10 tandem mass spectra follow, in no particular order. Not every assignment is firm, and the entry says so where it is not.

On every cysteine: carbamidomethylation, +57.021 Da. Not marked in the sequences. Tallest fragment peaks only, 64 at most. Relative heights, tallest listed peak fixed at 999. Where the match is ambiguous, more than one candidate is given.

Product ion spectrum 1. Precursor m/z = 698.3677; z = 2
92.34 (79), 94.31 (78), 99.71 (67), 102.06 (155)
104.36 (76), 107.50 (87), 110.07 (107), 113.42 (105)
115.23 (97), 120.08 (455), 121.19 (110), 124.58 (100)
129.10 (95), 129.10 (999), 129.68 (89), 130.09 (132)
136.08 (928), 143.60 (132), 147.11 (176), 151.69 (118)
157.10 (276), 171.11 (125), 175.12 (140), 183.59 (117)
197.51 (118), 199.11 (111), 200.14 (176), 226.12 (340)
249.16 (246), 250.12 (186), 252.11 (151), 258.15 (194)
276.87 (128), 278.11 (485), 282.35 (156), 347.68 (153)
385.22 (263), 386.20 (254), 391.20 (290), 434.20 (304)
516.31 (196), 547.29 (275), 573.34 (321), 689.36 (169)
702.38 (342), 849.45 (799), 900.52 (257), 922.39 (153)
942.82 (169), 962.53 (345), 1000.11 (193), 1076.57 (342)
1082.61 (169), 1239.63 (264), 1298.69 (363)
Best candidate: (+42.01)-LYNLFEGIQQK as its M+1 isotope
Estimated probability: 80%
Lower-ranked matches: (+42.01)-LYN(+0.98)LFEGIQQK (10%)
Peak assignments under the best match:
- imm. E, 102.06
- imm. F, 120.08
- y1-H2O+, 129.10
- y1-NH3+, 130.09
- imm. Y, 136.08
- y1+, 147.11
- y2-NH3+, 258.15
- y3-H2O+, 385.22
- y3-NH3+, 386.20
- int YNL, 391.20
- y4+, 516.31
- y5+, 573.34
- precursor-NH3++, 689.36
- y6+, 702.38
- y7+, 849.45
- y8+, 962.53
- y9+, 1076.57
- y10+, 1239.63

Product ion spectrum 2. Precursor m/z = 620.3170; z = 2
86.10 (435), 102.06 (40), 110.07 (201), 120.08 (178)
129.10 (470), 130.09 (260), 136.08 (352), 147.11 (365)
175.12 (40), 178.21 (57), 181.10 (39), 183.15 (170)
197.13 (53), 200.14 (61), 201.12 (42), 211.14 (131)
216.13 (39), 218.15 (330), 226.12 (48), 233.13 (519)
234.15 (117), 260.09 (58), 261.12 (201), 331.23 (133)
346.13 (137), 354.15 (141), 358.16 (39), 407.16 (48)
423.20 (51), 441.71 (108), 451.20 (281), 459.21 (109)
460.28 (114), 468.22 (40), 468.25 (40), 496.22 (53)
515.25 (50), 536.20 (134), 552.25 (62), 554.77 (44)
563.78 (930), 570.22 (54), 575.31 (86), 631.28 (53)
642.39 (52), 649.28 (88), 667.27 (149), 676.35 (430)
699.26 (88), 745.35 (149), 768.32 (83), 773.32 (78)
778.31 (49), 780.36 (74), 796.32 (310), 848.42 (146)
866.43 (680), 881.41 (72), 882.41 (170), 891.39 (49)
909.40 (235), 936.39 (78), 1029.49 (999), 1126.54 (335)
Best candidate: no confident match

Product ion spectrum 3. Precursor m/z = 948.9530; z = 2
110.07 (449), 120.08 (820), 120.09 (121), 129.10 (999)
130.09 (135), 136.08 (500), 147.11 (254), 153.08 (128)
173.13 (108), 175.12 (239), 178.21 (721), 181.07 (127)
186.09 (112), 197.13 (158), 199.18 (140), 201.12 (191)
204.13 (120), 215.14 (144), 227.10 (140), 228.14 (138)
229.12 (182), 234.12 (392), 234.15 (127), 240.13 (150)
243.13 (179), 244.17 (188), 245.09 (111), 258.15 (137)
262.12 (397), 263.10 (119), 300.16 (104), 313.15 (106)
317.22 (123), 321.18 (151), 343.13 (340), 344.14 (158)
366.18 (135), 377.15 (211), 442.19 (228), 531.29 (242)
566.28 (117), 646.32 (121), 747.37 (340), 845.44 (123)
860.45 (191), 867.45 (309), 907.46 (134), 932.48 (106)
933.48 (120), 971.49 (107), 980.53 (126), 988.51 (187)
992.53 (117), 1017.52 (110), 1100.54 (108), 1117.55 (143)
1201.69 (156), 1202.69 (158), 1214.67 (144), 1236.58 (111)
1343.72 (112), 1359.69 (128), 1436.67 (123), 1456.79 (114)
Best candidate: unidentified

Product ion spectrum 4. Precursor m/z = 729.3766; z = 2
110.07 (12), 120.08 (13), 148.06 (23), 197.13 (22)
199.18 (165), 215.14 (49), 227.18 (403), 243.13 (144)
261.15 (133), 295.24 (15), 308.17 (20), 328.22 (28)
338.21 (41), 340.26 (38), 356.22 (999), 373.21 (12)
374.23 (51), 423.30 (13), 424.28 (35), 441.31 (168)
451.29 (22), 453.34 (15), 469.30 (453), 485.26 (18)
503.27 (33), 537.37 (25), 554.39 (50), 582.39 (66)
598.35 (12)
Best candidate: none found

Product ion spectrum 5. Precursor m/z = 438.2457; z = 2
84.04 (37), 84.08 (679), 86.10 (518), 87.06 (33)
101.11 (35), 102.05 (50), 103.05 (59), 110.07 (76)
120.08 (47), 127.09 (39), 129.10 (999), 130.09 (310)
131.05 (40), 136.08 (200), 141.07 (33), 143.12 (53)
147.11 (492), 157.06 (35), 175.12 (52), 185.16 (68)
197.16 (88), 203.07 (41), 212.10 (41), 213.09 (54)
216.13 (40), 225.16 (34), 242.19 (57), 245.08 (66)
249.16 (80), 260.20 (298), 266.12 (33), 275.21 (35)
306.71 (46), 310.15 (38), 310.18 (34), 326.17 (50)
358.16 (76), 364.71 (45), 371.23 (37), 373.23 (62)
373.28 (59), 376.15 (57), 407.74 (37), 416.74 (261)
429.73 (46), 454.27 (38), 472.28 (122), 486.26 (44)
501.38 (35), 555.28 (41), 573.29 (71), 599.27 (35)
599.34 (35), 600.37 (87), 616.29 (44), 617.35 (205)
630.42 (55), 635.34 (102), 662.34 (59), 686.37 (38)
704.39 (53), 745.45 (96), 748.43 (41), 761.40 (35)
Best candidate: unassigned

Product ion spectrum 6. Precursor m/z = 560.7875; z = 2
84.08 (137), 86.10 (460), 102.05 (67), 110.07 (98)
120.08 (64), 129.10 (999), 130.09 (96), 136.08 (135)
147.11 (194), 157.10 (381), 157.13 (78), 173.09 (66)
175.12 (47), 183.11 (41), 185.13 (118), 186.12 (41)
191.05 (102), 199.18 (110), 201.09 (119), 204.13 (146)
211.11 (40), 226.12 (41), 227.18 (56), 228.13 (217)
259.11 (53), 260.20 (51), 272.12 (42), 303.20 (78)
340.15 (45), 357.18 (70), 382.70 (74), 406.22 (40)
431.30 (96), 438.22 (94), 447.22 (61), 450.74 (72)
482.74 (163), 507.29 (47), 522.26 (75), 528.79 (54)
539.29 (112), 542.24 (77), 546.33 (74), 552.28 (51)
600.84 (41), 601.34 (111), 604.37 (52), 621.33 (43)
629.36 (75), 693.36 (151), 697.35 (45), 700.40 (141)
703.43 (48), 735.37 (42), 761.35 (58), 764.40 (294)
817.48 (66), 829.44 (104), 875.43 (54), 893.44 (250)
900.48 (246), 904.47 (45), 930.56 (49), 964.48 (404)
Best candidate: (+42.01)-IAEAM(+15.99)DKVGK as its M+1 isotope
Estimated probability: 90%
Lower-ranked matches: none in contention
Matched intensity: 61%
Order not shown by the fragments: none
Peak assignments:
- imm. K-NH3, 84.08
- imm. L/I, 86.10
- imm. E, 102.05
- y1-H2O+, 129.10
- y1-NH3+, 130.09
- y1+, 147.11
- y2-H2O+, 186.12
- y2+, 204.13
- int AEA, 272.12
- y3+, 303.20
- y7++, 382.70
- y4+, 431.30
- y8-H2O++, 438.22
- y8++, 447.22
- y9-CH4SO++, 450.74
- y9++, 482.74
- y5+, 546.33
- y6-CH4SO+, 629.36
- y6+, 693.36
- y7-CH4SO+, 700.40
- y7+, 764.40
- y8-CH4SO+, 829.44
- y8-H2O+, 875.43
- y8+, 893.44
- y9-CH4SO+, 900.48
- y9+, 964.48

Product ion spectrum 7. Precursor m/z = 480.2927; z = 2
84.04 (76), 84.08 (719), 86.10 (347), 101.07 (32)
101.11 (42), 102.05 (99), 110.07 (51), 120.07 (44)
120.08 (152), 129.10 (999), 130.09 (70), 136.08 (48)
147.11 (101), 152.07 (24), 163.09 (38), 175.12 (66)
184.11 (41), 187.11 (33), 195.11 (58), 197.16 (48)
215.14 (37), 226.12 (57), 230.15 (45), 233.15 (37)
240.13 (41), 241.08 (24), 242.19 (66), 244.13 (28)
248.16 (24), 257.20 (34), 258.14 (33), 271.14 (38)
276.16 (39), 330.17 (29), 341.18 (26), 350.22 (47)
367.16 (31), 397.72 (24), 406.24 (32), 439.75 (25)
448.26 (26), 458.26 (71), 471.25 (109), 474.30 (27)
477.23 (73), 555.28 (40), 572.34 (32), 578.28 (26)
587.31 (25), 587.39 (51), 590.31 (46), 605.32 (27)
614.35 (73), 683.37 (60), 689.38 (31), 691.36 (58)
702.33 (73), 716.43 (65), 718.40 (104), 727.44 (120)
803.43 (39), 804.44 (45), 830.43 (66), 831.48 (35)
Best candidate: LKKEN(+0.98)LIT
Estimated probability: 98%
Lower-ranked matches: none in contention
Matched intensity: 34%
Order not shown by the fragments: L1-K2, K3-N5
Peak assignments:
- imm. E-H2O, 84.04
- imm. K-NH3, 84.08
- imm. L/I, 86.10
- imm. K, 101.11
- y1-H2O+, 102.05
- y1+, 120.07
- y2-H2O+, 215.14
- y2+, 233.15
- b2+, 242.19
- b5+, 614.35
- y6+, 718.40
- b6+, 727.44

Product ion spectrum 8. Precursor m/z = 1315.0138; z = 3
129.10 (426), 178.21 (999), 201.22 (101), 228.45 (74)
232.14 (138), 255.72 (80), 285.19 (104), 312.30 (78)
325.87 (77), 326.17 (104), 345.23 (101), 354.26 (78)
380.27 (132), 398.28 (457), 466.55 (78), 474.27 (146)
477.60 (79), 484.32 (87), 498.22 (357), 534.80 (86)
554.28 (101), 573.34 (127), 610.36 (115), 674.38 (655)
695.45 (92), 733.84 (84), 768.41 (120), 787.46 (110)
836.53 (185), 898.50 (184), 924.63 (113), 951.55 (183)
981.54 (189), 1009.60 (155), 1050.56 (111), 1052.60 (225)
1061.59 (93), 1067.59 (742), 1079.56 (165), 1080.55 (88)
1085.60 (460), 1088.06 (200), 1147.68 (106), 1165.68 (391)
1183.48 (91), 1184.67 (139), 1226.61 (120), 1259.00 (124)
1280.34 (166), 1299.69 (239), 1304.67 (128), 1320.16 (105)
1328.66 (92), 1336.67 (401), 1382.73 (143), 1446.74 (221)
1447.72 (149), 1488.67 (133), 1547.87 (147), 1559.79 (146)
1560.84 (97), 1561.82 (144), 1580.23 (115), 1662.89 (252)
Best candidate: unassigned

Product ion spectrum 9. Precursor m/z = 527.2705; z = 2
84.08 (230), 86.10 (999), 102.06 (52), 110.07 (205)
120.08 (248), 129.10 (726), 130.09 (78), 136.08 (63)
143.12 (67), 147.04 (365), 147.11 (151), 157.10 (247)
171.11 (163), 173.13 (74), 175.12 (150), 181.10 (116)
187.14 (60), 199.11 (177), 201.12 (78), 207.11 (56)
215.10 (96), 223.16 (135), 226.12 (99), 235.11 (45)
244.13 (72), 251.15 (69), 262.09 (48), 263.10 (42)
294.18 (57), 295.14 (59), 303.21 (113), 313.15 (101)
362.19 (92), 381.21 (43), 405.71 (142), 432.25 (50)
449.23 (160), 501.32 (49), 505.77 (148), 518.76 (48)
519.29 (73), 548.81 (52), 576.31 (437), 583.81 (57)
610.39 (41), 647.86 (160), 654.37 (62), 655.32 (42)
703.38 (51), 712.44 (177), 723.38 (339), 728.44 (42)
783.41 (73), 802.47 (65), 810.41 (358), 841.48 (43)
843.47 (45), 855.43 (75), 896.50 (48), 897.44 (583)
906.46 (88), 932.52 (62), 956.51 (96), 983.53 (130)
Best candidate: (+42.01)-LSSFGSEKR as its M+1 isotope
Estimated probability: 90%
Lower-ranked matches: none in contention
Matched intensity: 44%
Order not shown by the fragments: S6-E7
Peak assignments:
- imm. K-NH3, 84.08
- imm. L/I, 86.10
- imm. E, 102.06
- imm. F, 120.08
- y1+, 175.12
- int SF-CO, 207.11
- int SF, 235.11
- y2+, 303.21
- y6++, 362.19
- y7++, 405.71
- y8++, 449.23
- y4+, 519.29
- y5+, 576.31
- y6+, 723.38
- y7+, 810.41
- y8+, 897.44

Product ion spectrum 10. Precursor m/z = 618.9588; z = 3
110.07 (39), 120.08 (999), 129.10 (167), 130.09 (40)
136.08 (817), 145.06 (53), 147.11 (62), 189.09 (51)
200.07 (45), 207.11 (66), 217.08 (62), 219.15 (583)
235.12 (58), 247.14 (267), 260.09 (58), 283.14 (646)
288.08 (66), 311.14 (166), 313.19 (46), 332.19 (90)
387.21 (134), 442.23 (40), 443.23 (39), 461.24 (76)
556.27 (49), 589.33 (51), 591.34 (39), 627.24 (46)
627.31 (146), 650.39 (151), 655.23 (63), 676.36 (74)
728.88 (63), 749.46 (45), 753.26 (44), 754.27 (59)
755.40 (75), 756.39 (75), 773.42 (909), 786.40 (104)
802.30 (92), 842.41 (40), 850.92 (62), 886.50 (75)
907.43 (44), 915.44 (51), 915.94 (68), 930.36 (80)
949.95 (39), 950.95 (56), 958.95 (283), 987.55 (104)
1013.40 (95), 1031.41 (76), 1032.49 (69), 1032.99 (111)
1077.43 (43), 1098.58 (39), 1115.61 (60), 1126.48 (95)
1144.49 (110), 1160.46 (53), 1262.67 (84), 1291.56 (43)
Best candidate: (+42.01)-E(-18.01)EDGHFQTIPSKENAK as its M+1 isotope
Estimated probability: 99%
Lower-ranked matches: none in contention
Matched intensity: 44%
Order not shown by the fragments: G4-H5, N14-A15
Peak assignments:
- imm. H, 110.07
- imm. F, 120.08
- y1-H2O+, 129.10
- y1-NH3+, 130.09
- y1+, 147.11
- int PSK, 313.19
- y3+, 332.19
- y7++, 387.21
- int PSKE, 442.23
- y4-H2O+, 443.23
- y4+, 461.24
- int PSKEN, 556.27
- y5+, 589.33
- int PSKENA, 627.31
- y6+, 676.36
- y13++, 728.88
- y7-H2O+, 755.40
- y7-NH3+, 756.39
- y7+, 773.42
- y14++, 786.40
- y15-NH3++, 842.41
- y15++, 850.92
- y8+, 886.50
- y9+, 987.55
- y10-NH3+, 1098.58
- y10+, 1115.61
- y11+, 1262.67

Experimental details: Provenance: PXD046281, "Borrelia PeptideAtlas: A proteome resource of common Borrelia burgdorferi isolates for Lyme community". The sample was obtained from Borreliella burgdorferi.